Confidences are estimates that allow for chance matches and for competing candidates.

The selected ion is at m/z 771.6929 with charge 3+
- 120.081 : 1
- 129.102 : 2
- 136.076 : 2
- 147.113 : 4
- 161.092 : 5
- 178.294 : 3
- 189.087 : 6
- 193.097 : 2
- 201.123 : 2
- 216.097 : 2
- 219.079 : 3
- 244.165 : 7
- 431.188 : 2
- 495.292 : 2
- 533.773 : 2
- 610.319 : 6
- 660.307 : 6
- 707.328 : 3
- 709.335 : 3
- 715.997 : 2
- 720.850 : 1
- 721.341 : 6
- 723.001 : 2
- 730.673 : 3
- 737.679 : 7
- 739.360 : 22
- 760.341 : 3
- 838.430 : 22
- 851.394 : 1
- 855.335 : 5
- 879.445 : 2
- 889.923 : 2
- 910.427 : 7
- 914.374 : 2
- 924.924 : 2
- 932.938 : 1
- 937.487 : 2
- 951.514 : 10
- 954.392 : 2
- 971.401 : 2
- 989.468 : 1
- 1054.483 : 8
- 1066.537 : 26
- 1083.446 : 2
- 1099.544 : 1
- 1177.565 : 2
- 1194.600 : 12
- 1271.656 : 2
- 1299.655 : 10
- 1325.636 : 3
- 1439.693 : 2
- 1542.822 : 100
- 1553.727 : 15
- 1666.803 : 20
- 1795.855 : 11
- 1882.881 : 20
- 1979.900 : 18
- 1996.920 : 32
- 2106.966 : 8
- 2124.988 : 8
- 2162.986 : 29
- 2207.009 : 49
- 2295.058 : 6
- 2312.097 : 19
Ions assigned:
ion	m/z
y1	147.113
y3	495.292
y4	610.319
y5	739.360
y6	838.430
y7	951.514
y8	1066.537
y8++	533.773
y9	1194.600
y10	1325.636
y11	1439.693
y12	1553.727
y13	1666.803
y14	1795.855
y15	1882.881
y16	1996.920
y17	2124.988
b2	189.087
b4	431.188
b7	760.341
y1-H2O	129.102
y9-NH3	1177.565
y14-NH3++	889.923
y15-H2O++	932.938
y16-NH3	1979.900
y17-H2O	2106.966
y17-NH3++	1054.483
b9-NH3	971.401
a2	161.092
internal SQ	216.097
imm Y	136.076
Sequence: TSQNSELNNMQDLVEDYK[Carbamidomethyl]K
Match confidence: more likely than not
Next best: nothing close

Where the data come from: Organism: Mus musculus. Sample conditions: material: CD4+ effector T cells; extract: Strep-Tactin affinity purification of PD-1 complexes. Digested with trypsin. Spectra were acquired on Orbitrap Fusion Lumos. The software merged each recognised isotope cluster into one peak at charge 1.